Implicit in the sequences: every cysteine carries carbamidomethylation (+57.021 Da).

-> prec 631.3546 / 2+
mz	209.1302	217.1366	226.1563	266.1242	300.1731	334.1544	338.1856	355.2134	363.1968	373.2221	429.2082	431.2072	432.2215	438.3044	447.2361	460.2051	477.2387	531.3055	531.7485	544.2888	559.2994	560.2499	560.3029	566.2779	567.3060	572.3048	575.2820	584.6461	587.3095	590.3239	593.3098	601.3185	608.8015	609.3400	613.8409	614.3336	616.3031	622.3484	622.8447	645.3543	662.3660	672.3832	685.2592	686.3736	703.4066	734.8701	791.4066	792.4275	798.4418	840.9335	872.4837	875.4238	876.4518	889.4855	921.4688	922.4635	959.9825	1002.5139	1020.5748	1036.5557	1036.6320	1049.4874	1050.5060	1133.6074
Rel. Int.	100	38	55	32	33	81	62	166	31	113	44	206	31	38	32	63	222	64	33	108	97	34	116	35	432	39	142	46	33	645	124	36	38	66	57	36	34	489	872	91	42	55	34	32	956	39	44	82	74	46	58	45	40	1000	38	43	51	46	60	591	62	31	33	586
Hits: {"KPFWIINTSR": "very high"}
Mods: none
Chemical formula: C60H92N16O14
Calculated monoisotopic mass: 1260.6979 Da
Backbone bonds with an ion: 7 of 9
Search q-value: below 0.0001
Order not fixed by the main ion series: T8-R10
Peaks accounted for:
* 209.13 = b2-NH3
* 226.16 = b2
* 334.15 = internal FW
* 355.21 = b3-H2O
* 363.20 = y3
* 373.22 = b3
* 431.21 = internal PFW
* 447.24 = internal FWI
* 477.24 = y4
* 531.31 = a4
* 544.29 = internal PFWI
* 559.30 = b4
* 567.31 = y9 2+
* 590.32 = y5
* 622.35 = precursor-H2O 2+
* 622.84 = precursor-NH3 2+
* 672.38 = b5
* 686.37 = y6-NH3
* 703.41 = y6
* 889.49 = y7
* 1036.56 = y8
* 1133.61 = y9

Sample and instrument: The sample is from Flavobacterium sp. F52. Sample details: strain: DSM2064 (UW101); material: whole cells; medium: minimal A medium with glucose. Digest: trypsin. For these measurements the instrument was Orbitrap Fusion.